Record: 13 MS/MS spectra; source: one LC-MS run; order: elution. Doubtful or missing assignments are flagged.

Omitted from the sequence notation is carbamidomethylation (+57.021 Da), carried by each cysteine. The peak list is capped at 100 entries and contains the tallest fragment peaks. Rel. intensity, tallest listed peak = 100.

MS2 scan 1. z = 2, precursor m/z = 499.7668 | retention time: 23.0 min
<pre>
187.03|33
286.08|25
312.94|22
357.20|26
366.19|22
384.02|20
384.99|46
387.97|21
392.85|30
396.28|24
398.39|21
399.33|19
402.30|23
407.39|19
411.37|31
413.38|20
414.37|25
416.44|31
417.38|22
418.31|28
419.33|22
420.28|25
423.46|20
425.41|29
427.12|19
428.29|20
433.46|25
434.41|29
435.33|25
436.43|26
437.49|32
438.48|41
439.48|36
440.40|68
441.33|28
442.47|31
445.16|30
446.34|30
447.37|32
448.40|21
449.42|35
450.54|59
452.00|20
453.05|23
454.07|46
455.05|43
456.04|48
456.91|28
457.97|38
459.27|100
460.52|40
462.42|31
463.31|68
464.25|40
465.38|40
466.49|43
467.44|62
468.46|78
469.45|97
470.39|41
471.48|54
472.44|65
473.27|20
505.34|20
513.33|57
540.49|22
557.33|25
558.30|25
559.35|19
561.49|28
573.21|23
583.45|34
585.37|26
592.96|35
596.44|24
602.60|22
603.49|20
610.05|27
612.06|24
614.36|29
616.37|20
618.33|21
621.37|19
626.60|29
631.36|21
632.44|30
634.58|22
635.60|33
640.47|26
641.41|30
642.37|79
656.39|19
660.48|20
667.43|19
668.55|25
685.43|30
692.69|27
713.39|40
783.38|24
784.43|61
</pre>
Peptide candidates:
1) DVAAGVQNPK	90%
Modified residues: none | Calculated monoisotopic mass: 997.5193 Da | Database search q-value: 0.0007 | Species: Saccharomyces cerevisiae | Stretches of unproven order: N8-K10
Fragment annotation: a2 (187.03), b3 (286.08), b4 (357.20), b5-H2O (396.28), y9(2+) (442.47), b6 (513.33), y5 (585.37), b7 (641.41), y6 (642.37), y7 (713.39), y8 (784.43)

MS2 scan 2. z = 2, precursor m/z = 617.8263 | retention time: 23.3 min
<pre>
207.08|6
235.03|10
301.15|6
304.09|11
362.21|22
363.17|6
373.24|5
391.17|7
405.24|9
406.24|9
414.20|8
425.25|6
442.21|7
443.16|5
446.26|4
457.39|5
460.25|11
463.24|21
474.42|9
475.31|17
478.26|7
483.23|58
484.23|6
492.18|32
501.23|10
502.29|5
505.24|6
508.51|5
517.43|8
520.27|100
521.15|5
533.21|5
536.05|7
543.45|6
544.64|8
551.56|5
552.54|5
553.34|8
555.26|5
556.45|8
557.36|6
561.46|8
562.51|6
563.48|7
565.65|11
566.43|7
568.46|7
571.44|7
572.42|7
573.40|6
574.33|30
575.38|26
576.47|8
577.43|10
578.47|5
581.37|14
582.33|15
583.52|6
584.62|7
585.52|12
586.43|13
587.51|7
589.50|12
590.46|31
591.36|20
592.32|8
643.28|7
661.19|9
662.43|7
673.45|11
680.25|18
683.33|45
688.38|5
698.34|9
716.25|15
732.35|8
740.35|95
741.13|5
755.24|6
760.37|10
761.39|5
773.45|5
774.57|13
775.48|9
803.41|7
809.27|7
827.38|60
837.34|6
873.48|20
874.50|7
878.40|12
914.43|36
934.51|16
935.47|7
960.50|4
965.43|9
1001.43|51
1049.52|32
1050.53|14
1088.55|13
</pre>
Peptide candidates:
1) GKDCTVVISQK	90%
Modified residues: only the fixed ones | Calculated monoisotopic mass: 1233.6387 Da | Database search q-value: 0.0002 | Species: Saccharomyces cerevisiae | Stretches of unproven order: none
Fragment annotation: b3 (301.15), y3 (362.21), y3 13C (363.17), y4 (475.31), y5-H2O (556.45), y5 (574.33), y10(2+) (589.50), b6-H2O (643.28), b6 (661.19), y6 (673.45), a7 (732.35), b7 (760.37), b7 13C (761.39), y7 (774.57), y7 13C (775.48), b8 (873.48), b8 13C (874.50), y8 (934.51), y8 13C (935.47), b9 (960.50), y9 (1049.52), y9 13C (1050.53), b10 (1088.55)

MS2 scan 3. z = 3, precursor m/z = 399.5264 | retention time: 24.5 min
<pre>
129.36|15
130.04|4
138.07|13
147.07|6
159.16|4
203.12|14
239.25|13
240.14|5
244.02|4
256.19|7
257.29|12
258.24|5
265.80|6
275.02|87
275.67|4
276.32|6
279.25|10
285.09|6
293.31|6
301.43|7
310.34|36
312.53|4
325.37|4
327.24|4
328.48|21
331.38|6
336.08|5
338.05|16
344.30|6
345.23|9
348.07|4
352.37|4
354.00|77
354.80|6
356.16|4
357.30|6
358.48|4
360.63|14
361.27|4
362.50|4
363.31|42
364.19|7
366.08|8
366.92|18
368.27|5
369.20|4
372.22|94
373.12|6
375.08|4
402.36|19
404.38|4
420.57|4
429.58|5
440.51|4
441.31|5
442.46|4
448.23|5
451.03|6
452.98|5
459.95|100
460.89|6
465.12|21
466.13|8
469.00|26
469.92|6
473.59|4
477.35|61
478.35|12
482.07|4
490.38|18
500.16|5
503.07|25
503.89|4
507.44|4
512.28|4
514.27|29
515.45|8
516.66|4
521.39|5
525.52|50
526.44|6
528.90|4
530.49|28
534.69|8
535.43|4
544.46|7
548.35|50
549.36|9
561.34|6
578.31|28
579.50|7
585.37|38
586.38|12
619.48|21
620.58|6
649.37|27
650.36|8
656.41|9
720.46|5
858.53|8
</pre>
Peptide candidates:
1) M(ox)MDALAASDKK	55%
2) MM(ox)DALAASDKK	45%
Same sequence; the site is what is uncertain.
Species: Saccharomyces cerevisiae
Fragment annotation (first sequence): y2-H2O (257.29), y5(2+) (275.02), b2 (279.25), y6(2+) (310.34), b7(2+) (360.63), y7(2+) (366.92), y8(2+) (402.36), y9(2+) (459.95), b4 (465.12), b4 13C (466.13), y4 (477.35), y4 13C (478.35), y10(2+) (525.52), y5 (548.35), y5 13C (549.36), b5 (578.31), b5 13C (579.50), y6 (619.48), y6 13C (620.58), b6 (649.37), b6 13C (650.36), b7 (720.46)

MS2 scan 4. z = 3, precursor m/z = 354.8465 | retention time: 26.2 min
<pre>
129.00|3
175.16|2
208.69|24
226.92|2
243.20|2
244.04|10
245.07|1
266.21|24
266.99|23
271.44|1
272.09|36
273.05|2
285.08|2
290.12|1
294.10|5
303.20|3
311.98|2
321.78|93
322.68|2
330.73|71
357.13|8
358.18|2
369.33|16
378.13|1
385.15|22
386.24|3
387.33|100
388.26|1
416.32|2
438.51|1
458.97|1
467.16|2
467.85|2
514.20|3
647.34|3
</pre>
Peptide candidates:
1) ECIEDIKR	99%
Modified residues: only the fixed ones | Calculated monoisotopic mass: 1061.5175 Da | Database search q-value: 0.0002 | Species: Saccharomyces cerevisiae | Stretches of unproven order: K7-R8
Fragment annotation: y3(2+) (208.69), y4(2+) (266.21), b2-H2O (272.09), y2 (303.20), y7(3+) (311.98), y5-H2O(2+) (321.78), y5(2+) (330.73), b3-H2O (385.15), b3-H2O 13C (386.24), y6(2+) (387.33), b5 (647.34)

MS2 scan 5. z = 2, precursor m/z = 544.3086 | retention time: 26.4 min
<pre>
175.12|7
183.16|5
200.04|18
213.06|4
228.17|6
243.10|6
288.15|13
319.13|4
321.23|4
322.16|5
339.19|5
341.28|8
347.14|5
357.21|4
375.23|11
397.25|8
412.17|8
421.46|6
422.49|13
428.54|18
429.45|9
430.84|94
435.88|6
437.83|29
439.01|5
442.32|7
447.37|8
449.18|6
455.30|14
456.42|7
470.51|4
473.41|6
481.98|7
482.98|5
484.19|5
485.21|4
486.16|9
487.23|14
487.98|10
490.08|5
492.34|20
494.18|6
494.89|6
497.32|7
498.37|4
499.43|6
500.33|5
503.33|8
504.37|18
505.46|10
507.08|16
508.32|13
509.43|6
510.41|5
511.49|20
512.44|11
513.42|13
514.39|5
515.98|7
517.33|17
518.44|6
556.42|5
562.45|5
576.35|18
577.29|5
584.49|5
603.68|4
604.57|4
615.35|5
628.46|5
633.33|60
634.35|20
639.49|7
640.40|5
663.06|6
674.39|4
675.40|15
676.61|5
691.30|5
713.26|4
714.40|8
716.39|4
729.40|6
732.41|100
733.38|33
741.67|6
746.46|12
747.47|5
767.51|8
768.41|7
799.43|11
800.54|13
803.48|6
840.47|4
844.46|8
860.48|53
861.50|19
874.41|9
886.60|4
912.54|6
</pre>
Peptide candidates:
1) NIKVEETVR	99%
Modified residues: none | Calculated monoisotopic mass: 1086.6033 Da | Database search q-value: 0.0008 | Species: Saccharomyces cerevisiae | Stretches of unproven order: N1-I2, T7-V8
Fragment annotation: y1 (175.12), b2 (228.17), b3-NH3 (339.19), y3 (375.23), y7(2+) (430.84), b4 (455.30), y4-NH3 or y8(2+) (487.23), y4 (504.37), y5-H2O (615.35), y5 (633.33), y5 13C (634.35), y6-H2O (714.40), y6 (732.41), y6 13C (733.38), y7 (860.48), y7 13C (861.50)

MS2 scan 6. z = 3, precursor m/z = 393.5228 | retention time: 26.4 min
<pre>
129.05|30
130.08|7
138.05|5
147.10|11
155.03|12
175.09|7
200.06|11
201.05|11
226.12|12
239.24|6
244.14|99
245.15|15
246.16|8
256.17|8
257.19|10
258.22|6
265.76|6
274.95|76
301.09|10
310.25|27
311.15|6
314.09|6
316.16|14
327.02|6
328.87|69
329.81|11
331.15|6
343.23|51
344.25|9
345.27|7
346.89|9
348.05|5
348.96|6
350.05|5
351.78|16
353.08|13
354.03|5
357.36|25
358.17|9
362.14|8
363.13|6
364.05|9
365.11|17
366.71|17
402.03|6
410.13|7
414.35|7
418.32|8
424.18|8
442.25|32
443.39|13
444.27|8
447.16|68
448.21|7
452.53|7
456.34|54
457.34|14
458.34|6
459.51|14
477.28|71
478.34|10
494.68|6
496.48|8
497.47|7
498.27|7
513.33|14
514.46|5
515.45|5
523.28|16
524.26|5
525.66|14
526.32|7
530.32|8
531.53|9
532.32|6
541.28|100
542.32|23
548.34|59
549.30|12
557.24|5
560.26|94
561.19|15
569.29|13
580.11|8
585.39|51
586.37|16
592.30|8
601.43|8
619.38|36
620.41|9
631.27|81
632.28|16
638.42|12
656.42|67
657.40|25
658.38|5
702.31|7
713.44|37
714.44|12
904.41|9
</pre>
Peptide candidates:
1) ESGESETVVNK	95%
Modified residues: none | Calculated monoisotopic mass: 1177.5463 Da | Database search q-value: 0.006 | Species: Saccharomyces cerevisiae | Stretches of unproven order: S2-E6, T7-V8, V9-N10
Fragment annotation: y1 (147.10), b3-H2O (256.17), b6(2+) (310.25), b7-H2O(2+) (351.78), b8(2+) (410.13), y4 or b9(2+) (459.51), y10(2+) (525.66), y5 (560.26), y5 13C (561.19), b6 (619.38), b6 13C (620.41)

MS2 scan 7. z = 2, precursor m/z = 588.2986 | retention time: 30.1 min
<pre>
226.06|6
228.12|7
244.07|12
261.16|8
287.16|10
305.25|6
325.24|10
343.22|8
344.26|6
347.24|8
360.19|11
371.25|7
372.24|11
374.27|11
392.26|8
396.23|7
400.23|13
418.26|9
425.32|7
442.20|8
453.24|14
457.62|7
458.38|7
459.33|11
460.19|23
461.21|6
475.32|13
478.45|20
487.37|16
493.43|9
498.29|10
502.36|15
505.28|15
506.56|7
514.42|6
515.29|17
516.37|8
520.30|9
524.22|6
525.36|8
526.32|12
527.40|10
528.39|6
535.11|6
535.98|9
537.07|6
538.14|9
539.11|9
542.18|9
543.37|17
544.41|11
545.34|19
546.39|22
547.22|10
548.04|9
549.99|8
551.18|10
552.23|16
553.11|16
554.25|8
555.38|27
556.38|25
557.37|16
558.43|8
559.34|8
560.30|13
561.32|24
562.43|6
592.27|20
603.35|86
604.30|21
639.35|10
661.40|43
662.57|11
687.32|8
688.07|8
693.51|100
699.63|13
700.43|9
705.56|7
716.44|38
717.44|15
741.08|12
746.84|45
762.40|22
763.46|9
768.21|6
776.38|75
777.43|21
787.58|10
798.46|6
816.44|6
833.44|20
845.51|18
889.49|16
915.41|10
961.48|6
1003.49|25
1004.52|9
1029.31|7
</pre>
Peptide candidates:
1) SDQEIGSVVNK	99%
Modified residues: none | Calculated monoisotopic mass: 1174.5830 Da | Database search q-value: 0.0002 | Species: Saccharomyces cerevisiae | Stretches of unproven order: S1-D2, N10-K11
Fragment annotation: y2 (261.16), y3-NH3 (343.22), y3 (360.19), b4-H2O (442.20), y4 (459.33), b4 (460.19), b4 13C (461.21), y9(2+) (487.37), y5 (546.39), y5 13C (547.22), y6 (603.35), y6 13C (604.30), y7 (716.44), y7 13C (717.44), b8-H2O (798.46), b8 (816.44), y8 (845.51), b9 (915.41)

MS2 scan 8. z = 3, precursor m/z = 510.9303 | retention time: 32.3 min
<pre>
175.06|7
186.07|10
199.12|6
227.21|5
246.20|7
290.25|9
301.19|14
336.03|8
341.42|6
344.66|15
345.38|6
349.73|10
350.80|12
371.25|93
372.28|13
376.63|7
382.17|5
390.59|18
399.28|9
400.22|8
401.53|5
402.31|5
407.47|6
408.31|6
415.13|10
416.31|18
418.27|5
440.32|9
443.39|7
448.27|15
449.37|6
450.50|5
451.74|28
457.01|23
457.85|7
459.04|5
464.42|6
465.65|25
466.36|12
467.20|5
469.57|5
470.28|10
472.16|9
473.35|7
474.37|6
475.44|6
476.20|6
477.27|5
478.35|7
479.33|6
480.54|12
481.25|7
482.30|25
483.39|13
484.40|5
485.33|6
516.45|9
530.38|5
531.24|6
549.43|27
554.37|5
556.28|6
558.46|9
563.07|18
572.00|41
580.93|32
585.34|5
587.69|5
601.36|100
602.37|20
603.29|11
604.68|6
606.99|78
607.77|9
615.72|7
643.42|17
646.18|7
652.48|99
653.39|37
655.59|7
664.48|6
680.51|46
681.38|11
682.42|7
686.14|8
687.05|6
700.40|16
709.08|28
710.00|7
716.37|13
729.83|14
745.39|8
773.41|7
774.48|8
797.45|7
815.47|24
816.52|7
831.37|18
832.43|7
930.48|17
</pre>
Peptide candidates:
1) GKESNSLDVTEPVR	99%
Modified residues: none | Calculated monoisotopic mass: 1529.7686 Da | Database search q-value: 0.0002 | Species: Saccharomyces cerevisiae | Stretches of unproven order: G1-K2, E3-L7, P12-V13
Fragment annotation: y1 (175.06), b2 (186.07), y5(2+) (301.19), b7-H2O(2+) (349.73), y3 (371.25), y3 13C (372.28), b8(2+) (416.31), b9(2+) (465.65), y4-H2O (482.30), b10(2+) (516.45), b11-H2O(2+) (572.00), b11(2+) (580.93), y5 (601.36), y5 13C (602.37), y6 (700.40), b7 (716.37), y7 (815.47), y7 13C (816.52), b8 (831.37), b8 13C (832.43), b9 (930.48)

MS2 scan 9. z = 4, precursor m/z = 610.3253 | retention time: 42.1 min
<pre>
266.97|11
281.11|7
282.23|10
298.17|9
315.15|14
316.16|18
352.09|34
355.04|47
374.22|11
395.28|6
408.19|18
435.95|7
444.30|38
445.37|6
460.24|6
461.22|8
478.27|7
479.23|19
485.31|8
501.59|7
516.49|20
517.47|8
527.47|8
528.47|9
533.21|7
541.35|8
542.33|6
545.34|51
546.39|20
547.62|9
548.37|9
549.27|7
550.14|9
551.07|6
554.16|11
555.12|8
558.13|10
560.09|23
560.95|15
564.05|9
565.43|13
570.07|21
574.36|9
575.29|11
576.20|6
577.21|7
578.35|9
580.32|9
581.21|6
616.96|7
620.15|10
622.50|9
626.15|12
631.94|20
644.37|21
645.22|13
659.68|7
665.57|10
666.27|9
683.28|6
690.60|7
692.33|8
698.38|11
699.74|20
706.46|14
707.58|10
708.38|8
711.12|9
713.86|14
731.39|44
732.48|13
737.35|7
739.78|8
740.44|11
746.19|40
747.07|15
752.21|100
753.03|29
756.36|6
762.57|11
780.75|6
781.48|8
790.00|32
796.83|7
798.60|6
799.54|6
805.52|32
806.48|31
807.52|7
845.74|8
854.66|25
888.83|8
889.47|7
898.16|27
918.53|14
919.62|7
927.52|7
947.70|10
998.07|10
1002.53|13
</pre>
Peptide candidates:
1) AIDKLQEELHKDASESVTPVTK	99%
Modified residues: none | Calculated monoisotopic mass: 2437.2700 Da | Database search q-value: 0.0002 | Species: Saccharomyces cerevisiae | Stretches of unproven order: A1-I2, D3-L5, Q6-E7, L9-D12, S14-E15, P19-K22
Fragment annotation: y4 (444.30), y4 13C (445.37), b5 (541.35), y5 (545.34), y5 13C (546.39), y6 (644.37), b12(2+) (711.12), y7 (731.39), y7 13C (732.48), b13(2+) (746.19), y20(3+) (752.21), y14(2+) (756.36), b14(2+) or y21(3+) (790.00), b7 (798.60), b15(2+) (854.66), b16(2+) (898.16), b8 (927.52), b17(2+) or y9 (947.70), b18(2+) (998.07)

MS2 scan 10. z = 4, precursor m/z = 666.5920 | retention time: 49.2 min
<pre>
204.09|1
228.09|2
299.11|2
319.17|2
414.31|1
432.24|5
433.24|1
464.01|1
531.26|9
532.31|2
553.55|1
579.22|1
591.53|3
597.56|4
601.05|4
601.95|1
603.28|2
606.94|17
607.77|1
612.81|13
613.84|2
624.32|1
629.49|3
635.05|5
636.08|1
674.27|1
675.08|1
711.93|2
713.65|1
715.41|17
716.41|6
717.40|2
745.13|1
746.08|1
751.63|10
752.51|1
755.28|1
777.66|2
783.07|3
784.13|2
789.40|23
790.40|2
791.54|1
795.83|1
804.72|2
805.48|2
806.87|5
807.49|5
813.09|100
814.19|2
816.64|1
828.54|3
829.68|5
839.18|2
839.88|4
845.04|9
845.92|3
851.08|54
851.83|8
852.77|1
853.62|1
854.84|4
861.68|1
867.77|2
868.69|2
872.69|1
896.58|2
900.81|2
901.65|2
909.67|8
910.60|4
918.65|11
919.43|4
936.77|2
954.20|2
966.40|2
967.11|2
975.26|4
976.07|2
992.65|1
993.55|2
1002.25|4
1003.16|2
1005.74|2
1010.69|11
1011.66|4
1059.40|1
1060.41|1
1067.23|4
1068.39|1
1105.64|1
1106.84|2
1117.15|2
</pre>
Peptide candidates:
1) INALNEHQLSTHDM(ox)NTLALVIDGK	85%
2) INALNEH(ox)QLSTHDMNTLALVIDGK	10%
Same sequence; the site is what is uncertain.
Modified residues: oxidation on M14 | Calculated monoisotopic mass: 2662.3385 Da | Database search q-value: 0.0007 | Species: Saccharomyces cerevisiae | Stretches of unproven order: N5-T16, D22-K24
Fragment annotation (first sequence): b2 (228.09), y3 (319.17), y4 (432.24), y4 13C (433.24), y5 (531.26), y5 13C (532.31), b16-H2O(3+) or b16-NH3(3+) (606.94), b16(3+) (612.81), y7 (715.41), y7 13C (716.41), y20(3+) (751.63), y21(3+) (789.40), y22(3+) (813.09), y8 (828.54), y23(3+) (851.08), b16(2+) (918.65), b17(2+) (975.26), b18(2+) (1010.69), b19(2+) (1067.23)

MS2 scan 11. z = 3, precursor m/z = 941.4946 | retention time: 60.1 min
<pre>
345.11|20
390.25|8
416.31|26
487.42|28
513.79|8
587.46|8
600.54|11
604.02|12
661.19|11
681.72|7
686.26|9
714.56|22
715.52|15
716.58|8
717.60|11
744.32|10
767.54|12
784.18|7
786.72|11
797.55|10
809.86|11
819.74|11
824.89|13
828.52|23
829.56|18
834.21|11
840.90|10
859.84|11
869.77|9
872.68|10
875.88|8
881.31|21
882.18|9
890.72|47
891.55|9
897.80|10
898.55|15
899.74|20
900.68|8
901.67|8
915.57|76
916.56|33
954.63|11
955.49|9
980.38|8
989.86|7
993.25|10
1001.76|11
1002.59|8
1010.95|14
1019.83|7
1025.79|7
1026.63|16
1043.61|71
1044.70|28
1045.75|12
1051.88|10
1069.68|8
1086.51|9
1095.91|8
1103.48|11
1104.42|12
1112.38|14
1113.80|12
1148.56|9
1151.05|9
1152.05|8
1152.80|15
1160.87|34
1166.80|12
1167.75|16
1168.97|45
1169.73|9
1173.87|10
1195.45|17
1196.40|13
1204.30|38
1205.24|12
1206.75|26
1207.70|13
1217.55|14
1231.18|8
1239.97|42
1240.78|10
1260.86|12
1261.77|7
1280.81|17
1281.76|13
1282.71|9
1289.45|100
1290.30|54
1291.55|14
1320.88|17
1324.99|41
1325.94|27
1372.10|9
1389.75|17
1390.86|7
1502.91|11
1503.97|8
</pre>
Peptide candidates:
1) EIFINSVLKESELNYQSNNLAAVAR	99%
Modified residues: none | Calculated monoisotopic mass: 2821.4610 Da | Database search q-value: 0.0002 | Species: Saccharomyces cerevisiae | Stretches of unproven order: E1-F3, N5-E10, S11-E12
Fragment annotation: b3 (390.25), y4 (416.31), y5 (487.42), b10(2+) (587.46), y6 (600.54), y11(2+) (604.02), y12(2+) (661.19), y7 (714.56), y13(2+) (717.60), y8 (828.52), b15(2+) (890.72), y9 (915.57), b9-H2O or y10-NH3 (1026.63), y10 (1043.61), b19(2+) (1112.38), y21(2+) (1160.87), b20(2+) (1168.97), b21(2+) (1204.30), y11 (1206.75), y11 13C (1207.70), b22(2+) (1239.97), b23(2+) (1289.45), b24(2+) (1324.99), b12 (1389.75), b12 13C (1390.86), b13 (1502.91), b13 13C (1503.97)

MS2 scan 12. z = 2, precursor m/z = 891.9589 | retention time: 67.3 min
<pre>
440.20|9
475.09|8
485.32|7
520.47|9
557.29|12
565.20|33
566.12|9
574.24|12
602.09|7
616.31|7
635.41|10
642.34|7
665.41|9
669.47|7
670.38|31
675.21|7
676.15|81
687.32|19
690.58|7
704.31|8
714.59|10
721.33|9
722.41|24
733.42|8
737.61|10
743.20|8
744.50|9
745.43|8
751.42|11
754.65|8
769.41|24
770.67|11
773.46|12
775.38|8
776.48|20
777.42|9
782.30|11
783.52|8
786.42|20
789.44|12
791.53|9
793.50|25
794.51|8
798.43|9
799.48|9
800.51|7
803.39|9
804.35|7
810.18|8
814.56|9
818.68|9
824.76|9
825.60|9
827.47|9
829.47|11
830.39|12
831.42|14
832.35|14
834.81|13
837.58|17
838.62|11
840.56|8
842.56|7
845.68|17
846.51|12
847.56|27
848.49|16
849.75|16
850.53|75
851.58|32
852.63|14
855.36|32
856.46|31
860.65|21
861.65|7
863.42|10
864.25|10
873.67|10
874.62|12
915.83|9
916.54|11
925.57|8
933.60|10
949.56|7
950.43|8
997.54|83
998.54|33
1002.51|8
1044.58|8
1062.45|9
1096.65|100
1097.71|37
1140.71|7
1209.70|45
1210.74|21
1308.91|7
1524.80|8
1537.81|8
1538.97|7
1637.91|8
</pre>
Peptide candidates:
1) NMGGDVIVFGASDFLLK	99%
Modified residues: none | Calculated monoisotopic mass: 1781.9022 Da | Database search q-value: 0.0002 | Species: Saccharomyces cerevisiae | Stretches of unproven order: N1-M2, G3-D5, F14-K17
Fragment annotation: b5 (475.09), y4 (520.47), b6-NH3 (557.29), b6 (574.24), y5 (635.41), b7-H2O (669.47), b7-NH3 (670.38), b7 (687.32), y6 (722.41), b8-NH3 or y15(2+) (769.41), y7-NH3 (776.48), y7-NH3 13C (777.42), b8 (786.42), y7 (793.50), y7 13C (794.51), y8 (850.53), y8 13C (851.58), b9-NH3 (916.54), b9 (933.60), y9 (997.54), y9 13C (998.54), b11-NH3 (1044.58), y10 (1096.65), y10 13C (1097.71), y11 (1209.70), y11 13C (1210.74), y12 (1308.91), y15 (1537.81), y15 13C (1538.97)

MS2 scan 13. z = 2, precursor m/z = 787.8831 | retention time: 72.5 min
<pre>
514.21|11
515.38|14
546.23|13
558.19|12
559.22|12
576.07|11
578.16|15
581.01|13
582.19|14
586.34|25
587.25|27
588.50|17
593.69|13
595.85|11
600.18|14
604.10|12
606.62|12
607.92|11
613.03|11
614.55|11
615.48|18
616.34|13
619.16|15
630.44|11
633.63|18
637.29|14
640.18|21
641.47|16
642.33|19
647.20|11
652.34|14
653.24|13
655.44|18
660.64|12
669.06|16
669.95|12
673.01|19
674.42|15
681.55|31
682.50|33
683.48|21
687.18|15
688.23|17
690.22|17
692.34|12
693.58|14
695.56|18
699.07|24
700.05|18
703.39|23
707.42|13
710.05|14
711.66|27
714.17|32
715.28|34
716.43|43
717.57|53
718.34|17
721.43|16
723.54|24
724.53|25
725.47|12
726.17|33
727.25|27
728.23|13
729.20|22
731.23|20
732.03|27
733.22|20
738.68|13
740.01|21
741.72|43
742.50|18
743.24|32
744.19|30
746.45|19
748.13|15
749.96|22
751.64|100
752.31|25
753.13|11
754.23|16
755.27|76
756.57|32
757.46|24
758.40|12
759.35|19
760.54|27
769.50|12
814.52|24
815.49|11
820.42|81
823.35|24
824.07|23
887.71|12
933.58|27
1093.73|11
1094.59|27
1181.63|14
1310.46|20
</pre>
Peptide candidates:
1) (pyro)-QVSTDQLPELSFEV	90%
Modified residues: cyclisation to pyroglutamate on the N-terminus | Calculated monoisotopic mass: 1573.7512 Da | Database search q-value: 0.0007 | Species: Saccharomyces cerevisiae | Stretches of unproven order: Q1-D5, P8-L10, F12-V14
Fragment annotation: b5 (514.21), b6 (642.33), b7 (755.27), y7 (820.42), y8 (933.58), b10 (1094.59), b11 (1181.63)

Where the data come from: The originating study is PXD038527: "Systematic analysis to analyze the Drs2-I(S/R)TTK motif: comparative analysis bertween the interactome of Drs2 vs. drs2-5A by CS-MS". Organism(s): Saccharomyces cerevisiae. Digest: trypsin. MS instrument: LTQ Orbitrap Velos | fragmentation: CID. Low-resolution MS/MS; allow 0.5 m/z on fragment masses.